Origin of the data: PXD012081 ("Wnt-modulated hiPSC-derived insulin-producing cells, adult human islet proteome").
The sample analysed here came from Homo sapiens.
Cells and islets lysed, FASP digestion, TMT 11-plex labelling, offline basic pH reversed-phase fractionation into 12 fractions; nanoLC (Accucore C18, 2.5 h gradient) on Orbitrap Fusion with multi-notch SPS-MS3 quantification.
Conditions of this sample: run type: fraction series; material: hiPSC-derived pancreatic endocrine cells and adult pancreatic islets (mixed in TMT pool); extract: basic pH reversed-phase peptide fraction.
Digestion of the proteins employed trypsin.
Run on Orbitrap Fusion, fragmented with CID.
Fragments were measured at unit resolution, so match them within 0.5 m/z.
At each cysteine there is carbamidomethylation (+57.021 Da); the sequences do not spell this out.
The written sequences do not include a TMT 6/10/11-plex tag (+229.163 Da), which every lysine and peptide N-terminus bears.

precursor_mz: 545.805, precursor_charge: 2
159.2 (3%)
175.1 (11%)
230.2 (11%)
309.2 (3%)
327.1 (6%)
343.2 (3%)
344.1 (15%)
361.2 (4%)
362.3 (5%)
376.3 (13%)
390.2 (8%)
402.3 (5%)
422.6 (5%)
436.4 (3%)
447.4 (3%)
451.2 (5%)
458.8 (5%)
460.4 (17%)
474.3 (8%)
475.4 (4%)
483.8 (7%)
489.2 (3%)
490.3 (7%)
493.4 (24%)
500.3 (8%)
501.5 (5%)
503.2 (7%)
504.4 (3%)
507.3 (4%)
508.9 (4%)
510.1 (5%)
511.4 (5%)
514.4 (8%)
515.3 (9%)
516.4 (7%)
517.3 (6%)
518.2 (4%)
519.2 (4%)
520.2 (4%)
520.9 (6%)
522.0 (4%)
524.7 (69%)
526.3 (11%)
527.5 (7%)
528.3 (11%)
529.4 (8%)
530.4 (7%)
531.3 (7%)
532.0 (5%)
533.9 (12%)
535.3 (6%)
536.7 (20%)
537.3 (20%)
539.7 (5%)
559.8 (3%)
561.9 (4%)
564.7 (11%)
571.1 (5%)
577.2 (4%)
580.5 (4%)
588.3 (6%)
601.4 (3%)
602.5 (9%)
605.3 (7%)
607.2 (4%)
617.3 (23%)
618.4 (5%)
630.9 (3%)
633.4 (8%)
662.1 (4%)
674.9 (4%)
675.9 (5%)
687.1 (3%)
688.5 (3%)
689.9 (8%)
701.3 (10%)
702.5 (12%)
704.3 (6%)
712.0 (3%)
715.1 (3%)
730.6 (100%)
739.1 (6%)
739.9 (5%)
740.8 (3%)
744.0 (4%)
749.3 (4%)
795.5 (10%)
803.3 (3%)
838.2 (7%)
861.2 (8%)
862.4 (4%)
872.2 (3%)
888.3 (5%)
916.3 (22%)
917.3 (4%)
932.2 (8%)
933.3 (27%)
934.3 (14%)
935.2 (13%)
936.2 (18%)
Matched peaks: y(1) (175.1) | y(3) (489.2) | y(5) (617.3) | y(6) (730.6) | b(2) (474.3) | b(4) (602.5) | a(5) (702.5) | prec-H2O++ (536.7) | imm. W (159.2) | y(5) M+1 (618.4)
Putative IDs: {"MLGAQWR": "85%"}
PTMs: only the fixed ones | Protein: Isoform 2 of Matrin-3 (MATR3, P43243-2) | Taxon: Homo sapiens